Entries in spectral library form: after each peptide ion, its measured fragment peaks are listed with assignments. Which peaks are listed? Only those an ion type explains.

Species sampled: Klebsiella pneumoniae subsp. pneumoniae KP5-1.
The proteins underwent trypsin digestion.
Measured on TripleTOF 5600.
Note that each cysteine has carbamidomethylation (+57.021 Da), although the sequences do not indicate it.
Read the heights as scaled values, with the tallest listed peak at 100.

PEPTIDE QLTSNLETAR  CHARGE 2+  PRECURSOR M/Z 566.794
214.154=33 [a2]
224.143=11 [b2-H2O]
242.148=28 [b2]
246.157=11 [y2]
326.170=28 [b3-NH3]
347.208=11 [y3]
476.236=44 [y4]
557.795=100 [prec-H2O++]
589.321=16 [y5]
640.326=22 [b6-NH3]
686.343=11 [y6-NH3]
703.341=27 [y6]
768.367=11 [b7-H2O]
769.340=12 [b7-NH3]
790.391=39 [y7]
870.380=11 [b8-NH3]
891.435=94 [y8]
P(correct): 0.99

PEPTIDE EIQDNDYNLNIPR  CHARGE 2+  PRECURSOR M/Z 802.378
272.177=71 [y2]
499.289=90 [y4]
715.286=75 [b6]
726.414=43 [y6]
889.464=47 [y7]
974.399=29 [b8-H2O]
1105.459=29 [b9]
1118.561=43 [y9]
1233.552=100 [y10]
1314.583=32 [b11-H2O]
1332.623=57 [b11]
1361.650=57 [y11]
P(correct): 0.90

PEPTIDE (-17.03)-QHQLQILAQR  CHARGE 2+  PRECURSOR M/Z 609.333
175.113=18 [y1]
249.091=27 [b2]
303.181=18 [y2]
374.217=54 [y3]
377.160=84 [b3]
462.238=27 [a4]
487.294=27 [y4]
490.237=99 [b4]
507.259=36 [int(HQLQ)]
600.385=100 [y5]
600.803=36 [prec-NH3++]
618.302=91 [b5]
711.409=30 [y6-NH3]
728.428=63 [y6]
731.374=45 [b6]
841.514=84 [y7]
844.440=27 [b7]
952.556=18 [y8-NH3]
969.560=75 [y8]
P(correct): 0.99

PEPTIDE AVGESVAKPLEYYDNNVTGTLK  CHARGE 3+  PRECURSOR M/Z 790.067
171.112=33 [b2]
357.180=14 [b4]
418.269=14 [y4]
426.208=8 [b5-H2O]
444.214=21 [b5]
519.313=37 [y5]
525.263=8 [b6-H2O]
543.278=10 [b6]
562.778=6 [y10++]
614.317=14 [b7]
618.391=16 [y6]
622.831=10 [b12++]
644.313=8 [y11++]
732.426=25 [y7]
784.066=10 [prec-H2O+++]
784.400=17 [prec-NH3+++]
846.471=27 [y8]
877.946=8 [y15++]
913.461=29 [y16++]
952.543=12 [b10]
961.482=75 [y9]
997.524=13 [y18-H2O++]
1006.526=44 [y18++]
1081.577=27 [b11]
1099.545=100 [y20++]
1107.535=10 [y10-NH3]
1124.540=60 [y10]
1244.655=25 [b12]
1287.613=38 [y11]
1407.703=6 [b13]
1416.660=10 [y12]
1522.690=9 [b14]
1626.792=24 [y14]
2180.095=33 [y20-H2O]
P(correct): 0.99